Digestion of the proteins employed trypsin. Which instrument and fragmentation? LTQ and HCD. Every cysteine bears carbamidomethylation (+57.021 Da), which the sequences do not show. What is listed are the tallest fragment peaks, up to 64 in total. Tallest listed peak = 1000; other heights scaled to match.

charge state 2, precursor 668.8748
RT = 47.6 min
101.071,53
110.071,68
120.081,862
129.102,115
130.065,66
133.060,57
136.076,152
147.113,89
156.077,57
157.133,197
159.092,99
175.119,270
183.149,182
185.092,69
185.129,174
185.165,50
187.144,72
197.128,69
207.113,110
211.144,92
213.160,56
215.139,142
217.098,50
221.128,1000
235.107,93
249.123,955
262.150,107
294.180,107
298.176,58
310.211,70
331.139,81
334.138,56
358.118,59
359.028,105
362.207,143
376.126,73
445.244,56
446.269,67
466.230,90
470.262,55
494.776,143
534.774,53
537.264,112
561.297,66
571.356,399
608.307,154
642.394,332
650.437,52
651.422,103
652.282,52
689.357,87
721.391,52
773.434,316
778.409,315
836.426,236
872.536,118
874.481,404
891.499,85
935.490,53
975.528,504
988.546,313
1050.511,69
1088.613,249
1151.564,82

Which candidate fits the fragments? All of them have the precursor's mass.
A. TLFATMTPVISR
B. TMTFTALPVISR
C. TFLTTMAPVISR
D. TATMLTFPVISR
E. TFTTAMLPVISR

Select C (TFLTTMAPVISR). Counting the matched b and y ions gives 6 for A, 4 for B, 10 for C, 3 for D and 5 for E.

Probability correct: 0.90
Explained peaks: 120.08 (immonium F); 175.12 (y1); 185.17 (int(VI-CO)); 187.14 (int(LT-CO)); 197.13 (int(PV)); 213.16 (int(VI)); 215.14 (int(LT)); 221.13 (a2); 249.12 (b2); 262.15 (y2); 310.21 (int(PVI)); 362.21 (b3); 445.24 (b4-H2O); 571.36 (y5); 642.39 (y6); 773.43 (y7); 874.48 (y8); 975.53 (y9); 1088.61 (y10)
Probably co-isolated: FSNPIGLAAGFDK (2+), giving 147.11 (y1); 235.11 (b2); 466.23 (y4); 537.26 (y5); 608.31 (y6); 721.39 (y7); 778.41 (y8); 891.50 (y9); 988.55 (y10)